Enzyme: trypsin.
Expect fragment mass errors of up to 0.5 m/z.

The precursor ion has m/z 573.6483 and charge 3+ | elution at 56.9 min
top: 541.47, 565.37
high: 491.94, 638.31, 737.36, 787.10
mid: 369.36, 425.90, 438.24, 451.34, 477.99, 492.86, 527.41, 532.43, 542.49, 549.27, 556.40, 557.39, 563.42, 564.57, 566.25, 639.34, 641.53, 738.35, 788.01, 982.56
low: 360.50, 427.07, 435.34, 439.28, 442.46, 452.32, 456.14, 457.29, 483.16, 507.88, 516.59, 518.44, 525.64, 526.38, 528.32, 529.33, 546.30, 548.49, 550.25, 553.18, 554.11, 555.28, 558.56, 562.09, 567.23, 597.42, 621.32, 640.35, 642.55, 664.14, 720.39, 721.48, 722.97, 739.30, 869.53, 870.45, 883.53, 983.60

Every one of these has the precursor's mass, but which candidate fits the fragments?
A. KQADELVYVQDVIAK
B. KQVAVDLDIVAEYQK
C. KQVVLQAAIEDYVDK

Choice B, KQVAVDLDIVAEYQK. Matches (b and y ions) = 2 for A, 18 for B and 2 for C.

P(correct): 99%
Fragment annotation:
425.90	y7(2+)
435.34	b8(2+)
438.24	y3
439.28	y3 iso1
491.94	b9(2+)
526.38	b5
541.47	b10(2+)
549.27	y4-18
597.42	y10(2+)
621.32	y5-17
638.31	y5
639.34	y5 iso1
641.53	b12(2+) or b6
720.39	y6-17
721.48	y6-17 iso1
737.36	y6
738.35	y6 iso1
787.10	b14(2+) or y14-18(2+)
869.53	b8
870.45	b8 iso1
982.56	b9
983.60	b9 iso1